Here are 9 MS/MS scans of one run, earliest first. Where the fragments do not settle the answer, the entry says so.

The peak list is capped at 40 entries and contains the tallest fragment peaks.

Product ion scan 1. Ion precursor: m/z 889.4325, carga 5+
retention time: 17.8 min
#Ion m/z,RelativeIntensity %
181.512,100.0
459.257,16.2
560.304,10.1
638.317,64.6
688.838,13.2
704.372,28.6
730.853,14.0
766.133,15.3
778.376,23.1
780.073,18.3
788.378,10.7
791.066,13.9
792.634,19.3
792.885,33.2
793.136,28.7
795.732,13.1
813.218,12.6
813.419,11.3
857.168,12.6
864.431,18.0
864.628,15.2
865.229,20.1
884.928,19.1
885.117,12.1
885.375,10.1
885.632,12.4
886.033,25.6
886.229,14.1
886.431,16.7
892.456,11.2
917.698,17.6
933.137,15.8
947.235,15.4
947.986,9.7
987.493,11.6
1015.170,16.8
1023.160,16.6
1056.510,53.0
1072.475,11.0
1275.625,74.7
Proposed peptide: no peptide assigned
Precursor neutral mass: 4442.126 Da

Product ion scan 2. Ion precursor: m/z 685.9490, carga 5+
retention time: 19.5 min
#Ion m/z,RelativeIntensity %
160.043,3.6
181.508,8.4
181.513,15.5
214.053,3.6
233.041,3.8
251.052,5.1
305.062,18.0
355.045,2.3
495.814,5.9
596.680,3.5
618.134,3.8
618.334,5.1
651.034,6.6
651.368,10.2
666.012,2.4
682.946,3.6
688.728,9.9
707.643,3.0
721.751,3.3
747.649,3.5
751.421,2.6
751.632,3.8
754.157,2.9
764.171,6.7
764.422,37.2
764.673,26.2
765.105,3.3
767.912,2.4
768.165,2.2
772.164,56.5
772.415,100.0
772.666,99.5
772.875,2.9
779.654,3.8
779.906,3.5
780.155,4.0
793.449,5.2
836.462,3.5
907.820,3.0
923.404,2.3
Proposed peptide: unidentified
Precursor neutral mass: 3424.709 Da

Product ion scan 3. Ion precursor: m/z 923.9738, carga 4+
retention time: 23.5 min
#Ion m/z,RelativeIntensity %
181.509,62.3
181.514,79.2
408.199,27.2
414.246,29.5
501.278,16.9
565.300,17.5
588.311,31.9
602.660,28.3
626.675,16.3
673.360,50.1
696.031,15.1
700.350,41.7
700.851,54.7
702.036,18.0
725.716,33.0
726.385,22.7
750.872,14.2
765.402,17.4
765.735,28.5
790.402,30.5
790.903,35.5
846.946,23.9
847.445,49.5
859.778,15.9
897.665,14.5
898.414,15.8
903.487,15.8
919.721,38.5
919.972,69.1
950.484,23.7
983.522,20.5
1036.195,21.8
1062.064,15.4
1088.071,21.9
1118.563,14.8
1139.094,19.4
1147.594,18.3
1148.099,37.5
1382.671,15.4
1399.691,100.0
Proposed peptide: HAQAPPPADRPAAVAELLASASATPNAGNTSAVSSPAAR
Est. probability: 60%
Precursor neutral mass: 3691.866 Da
Identified fragments:
b(4): 408.20
y(4): 414.25
y(5): 501.28
y(6): 588.31
b(18)³⁺: 602.66
y(15)²⁺: 700.35
y(15)²⁺ isotope: 700.85
y(16)²⁺: 750.87
b(24)³⁺: 765.40
b(24)³⁺ isotope: 765.74
b(16)²⁺: 790.40
b(16)²⁺ isotope: 790.90
b(17)²⁺: 846.95
b(18)²⁺: 903.49
parent-NH3⁴⁺: 919.72
parent-NH3⁴⁺ isotope: 919.97
b(23)-H2O²⁺: 1088.07
b(24)-NH3²⁺: 1139.09
b(24)²⁺: 1147.59
b(24)²⁺ isotope: 1148.10
y(15)-NH3: 1382.67
y(15): 1399.69

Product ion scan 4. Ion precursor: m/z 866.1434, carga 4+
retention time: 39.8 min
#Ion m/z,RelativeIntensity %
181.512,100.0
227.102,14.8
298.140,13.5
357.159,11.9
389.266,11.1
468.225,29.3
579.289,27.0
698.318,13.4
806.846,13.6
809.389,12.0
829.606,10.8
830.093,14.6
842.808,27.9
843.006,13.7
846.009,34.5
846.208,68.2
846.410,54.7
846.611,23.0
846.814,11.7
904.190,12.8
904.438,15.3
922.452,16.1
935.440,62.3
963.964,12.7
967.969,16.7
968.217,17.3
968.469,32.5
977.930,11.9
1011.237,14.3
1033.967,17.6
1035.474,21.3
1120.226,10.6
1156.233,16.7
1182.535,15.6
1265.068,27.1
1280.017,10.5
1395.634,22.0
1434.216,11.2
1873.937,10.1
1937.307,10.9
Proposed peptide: GVPPNHM(ox)VEGPDGLMQDYLPEAYPMQPYGSR
Est. probability: 35%
Also possible: GVPPNHMVEGPDGLM(ox)QDYLPEAYPMQPYGSR [25%]
These differ only in where the modification sits.
Precursor neutral mass: 3460.544 Da
Identified fragments for the leading candidate:
internal PEA: 298.14
internal PMQ: 357.16
y(8)²⁺: 468.23
y(5): 579.29
y(12)²⁺: 698.32
y(8): 935.44
b(19)²⁺: 1033.97
b(22)²⁺: 1182.54
y(12): 1395.63

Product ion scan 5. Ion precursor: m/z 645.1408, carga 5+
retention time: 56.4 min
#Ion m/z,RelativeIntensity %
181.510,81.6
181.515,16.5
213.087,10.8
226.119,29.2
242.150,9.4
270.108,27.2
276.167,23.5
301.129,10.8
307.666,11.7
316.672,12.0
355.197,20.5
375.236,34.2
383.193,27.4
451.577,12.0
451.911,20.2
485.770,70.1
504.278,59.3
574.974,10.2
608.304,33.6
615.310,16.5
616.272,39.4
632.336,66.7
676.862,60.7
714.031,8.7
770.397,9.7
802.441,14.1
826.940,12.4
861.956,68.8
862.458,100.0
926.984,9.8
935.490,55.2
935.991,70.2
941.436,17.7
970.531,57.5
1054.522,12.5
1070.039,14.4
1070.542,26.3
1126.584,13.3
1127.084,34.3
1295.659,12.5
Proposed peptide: YHTDVPEVLQLKDLAFPDGLPAGLQEVTR
Est. probability: 99%
Modifications: none
Calculated monoisotopic mass: 3220.6768 Da
Share of listed intensity explained: 83%
Bonds covered: 14 of 28
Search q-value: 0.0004
Precursor neutral mass: 3220.668 Da
Identified fragments:
internal PD: 213.09
internal PAG: 226.12
internal LQ: 242.15
internal PDG: 270.11
y(2): 276.17
b(2): 301.13
y(5)-H2O²⁺: 307.67
y(5)²⁺: 316.67
y(3): 375.24
internal PDGL: 383.19
y(9)²⁺: 485.77
y(4): 504.28
b(15)³⁺: 574.97
y(5)-NH3: 615.31
b(5): 616.27
y(5): 632.34
y(13)²⁺: 676.86
y(7): 802.44
b(15)²⁺: 861.96
b(15)²⁺ isotope: 862.46
b(16)-NH3²⁺: 926.98
b(16)²⁺: 935.49
b(16)²⁺ isotope: 935.99
b(8): 941.44
y(9): 970.53
b(9): 1054.52
b(19)²⁺: 1070.04
b(19)²⁺ isotope: 1070.54
b(20)²⁺: 1126.58
b(20)²⁺ isotope: 1127.08
b(11): 1295.66

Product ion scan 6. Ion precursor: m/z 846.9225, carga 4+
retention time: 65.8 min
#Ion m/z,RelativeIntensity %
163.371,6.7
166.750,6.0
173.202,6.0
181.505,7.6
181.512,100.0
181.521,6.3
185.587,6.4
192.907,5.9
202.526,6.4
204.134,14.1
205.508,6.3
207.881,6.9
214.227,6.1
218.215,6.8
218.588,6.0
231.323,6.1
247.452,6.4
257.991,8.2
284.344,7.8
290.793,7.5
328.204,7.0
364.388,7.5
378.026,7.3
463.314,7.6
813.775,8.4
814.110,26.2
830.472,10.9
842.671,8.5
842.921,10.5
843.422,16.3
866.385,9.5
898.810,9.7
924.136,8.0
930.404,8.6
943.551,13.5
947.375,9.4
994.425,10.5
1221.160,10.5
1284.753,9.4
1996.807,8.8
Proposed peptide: C(cam)KEFEDHPGGPEAYLQELLEVLKEGQALGK
Est. probability: 60%
Precursor neutral mass: 3383.661 Da
Identified fragments:
y(2): 204.13
y(23)³⁺: 813.78
y(8): 830.47
parent-NH3⁴⁺: 842.67
parent-NH3⁴⁺ isotope: 842.92
y(9): 943.55
b(17)²⁺: 994.43
y(12): 1284.75

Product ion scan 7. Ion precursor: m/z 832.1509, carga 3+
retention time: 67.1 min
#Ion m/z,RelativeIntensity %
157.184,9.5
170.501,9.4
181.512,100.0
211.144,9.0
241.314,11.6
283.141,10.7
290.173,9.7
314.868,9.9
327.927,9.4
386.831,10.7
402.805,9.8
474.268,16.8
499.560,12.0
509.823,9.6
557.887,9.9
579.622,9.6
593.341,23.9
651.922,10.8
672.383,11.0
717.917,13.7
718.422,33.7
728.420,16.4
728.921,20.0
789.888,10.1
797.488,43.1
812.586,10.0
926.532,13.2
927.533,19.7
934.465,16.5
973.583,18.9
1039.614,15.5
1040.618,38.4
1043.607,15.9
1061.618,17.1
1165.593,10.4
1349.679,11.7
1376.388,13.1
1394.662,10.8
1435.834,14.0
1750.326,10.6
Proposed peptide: ALHISAPLVASPGQILEPLLALDR
Est. probability: 90%
Modifications: none
Calculated monoisotopic mass: 2493.4319 Da
Share of listed intensity explained: 30%
Bonds covered: 7 of 23
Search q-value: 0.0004
Precursor neutral mass: 2493.431 Da
Identified fragments:
internal PGQ: 283.14
y(4): 474.27
b(6): 593.34
b(7)-H2O: 672.38
y(13)²⁺: 717.92
b(15)²⁺: 728.42
b(15)²⁺ isotope: 728.92
y(7): 797.49
y(8): 926.53
b(10): 973.58
y(9): 1039.61

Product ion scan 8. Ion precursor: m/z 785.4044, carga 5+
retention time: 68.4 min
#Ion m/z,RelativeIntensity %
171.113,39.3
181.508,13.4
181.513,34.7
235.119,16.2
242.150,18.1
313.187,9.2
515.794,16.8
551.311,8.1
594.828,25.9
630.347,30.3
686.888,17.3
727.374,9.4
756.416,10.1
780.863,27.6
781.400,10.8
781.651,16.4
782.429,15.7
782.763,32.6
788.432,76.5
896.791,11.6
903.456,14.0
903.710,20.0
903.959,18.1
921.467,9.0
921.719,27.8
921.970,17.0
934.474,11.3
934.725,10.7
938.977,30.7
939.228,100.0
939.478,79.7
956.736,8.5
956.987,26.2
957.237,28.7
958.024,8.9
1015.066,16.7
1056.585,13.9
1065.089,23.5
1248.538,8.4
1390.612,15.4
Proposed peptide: VAAAFDGNELKDDVDPHTLADIATALASAGFPGEVIRR
Est. probability: 90%
Modifications: none
Calculated monoisotopic mass: 3921.9861 Da
Share of listed intensity explained: 34%
Bonds covered: 11 of 37
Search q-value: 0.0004
Precursor neutral mass: 3921.986 Da
Identified fragments:
b(2): 171.11
b(3): 242.15
b(4): 313.19
y(9)²⁺: 515.79
y(10)²⁺: 551.31
y(11)²⁺: 594.83
y(12)²⁺: 630.35
y(13)²⁺: 686.89
b(15)²⁺: 780.86
y(23)³⁺: 788.43
y(19)²⁺: 958.02
y(21)-NH3²⁺: 1056.59
y(21)²⁺: 1065.09

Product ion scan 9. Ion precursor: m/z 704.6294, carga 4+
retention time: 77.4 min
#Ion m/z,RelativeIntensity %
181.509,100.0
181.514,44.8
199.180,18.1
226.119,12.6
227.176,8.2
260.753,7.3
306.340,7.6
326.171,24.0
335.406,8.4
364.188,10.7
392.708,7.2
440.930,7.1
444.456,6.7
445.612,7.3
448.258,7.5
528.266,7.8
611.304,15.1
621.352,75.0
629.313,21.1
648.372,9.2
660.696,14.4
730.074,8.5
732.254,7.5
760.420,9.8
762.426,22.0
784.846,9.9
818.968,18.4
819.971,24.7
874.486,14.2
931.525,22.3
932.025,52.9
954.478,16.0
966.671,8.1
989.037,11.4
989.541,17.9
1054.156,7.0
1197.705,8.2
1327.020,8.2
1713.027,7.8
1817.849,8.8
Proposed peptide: ILEGDTPLDPQLLDFFLKGNLSLEK
Est. probability: 90%
Modifications: none
Calculated monoisotopic mass: 2814.5055 Da
Share of listed intensity explained: 44%
Bonds covered: 9 of 24
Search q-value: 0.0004
Precursor neutral mass: 2814.488 Da
Identified fragments:
a(2): 199.18
b(2): 227.18
internal PLD: 326.17
b(5): 528.27
b(6)-H2O: 611.30
y(16)³⁺: 621.35
b(6): 629.31
y(11)²⁺: 648.37
y(7): 760.42
y(13)²⁺: 762.43
y(14)²⁺: 818.97
y(15)-NH3²⁺: 874.49
y(16)²⁺: 931.53
b(9): 954.48
y(17)²⁺: 989.04
y(17)²⁺ isotope: 989.54

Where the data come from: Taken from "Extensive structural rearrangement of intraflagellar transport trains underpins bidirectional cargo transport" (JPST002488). Sample organism: Chlamydomonas reinhardtii. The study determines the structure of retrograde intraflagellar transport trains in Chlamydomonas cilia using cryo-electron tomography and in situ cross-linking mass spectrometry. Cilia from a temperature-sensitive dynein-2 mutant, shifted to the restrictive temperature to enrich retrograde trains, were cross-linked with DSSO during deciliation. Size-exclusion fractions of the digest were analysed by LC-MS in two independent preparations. Conditions of this sample: strain: CC-4422 (dhc1b-3, mt+); genotype: dhc1b-3 temperature-sensitive dynein-2 heavy chain mutant; material: cilia; treatment: 34 °C for 10 hours, in situ DSSO cross-linking; medium: Tris-acetate-phosphate (TAP); extract: DSSO cross-linked peptides, size exclusion chromatography fraction; fraction: SEC A4. Protease for the digest: trypsin. MS instrument: Orbitrap Eclipse.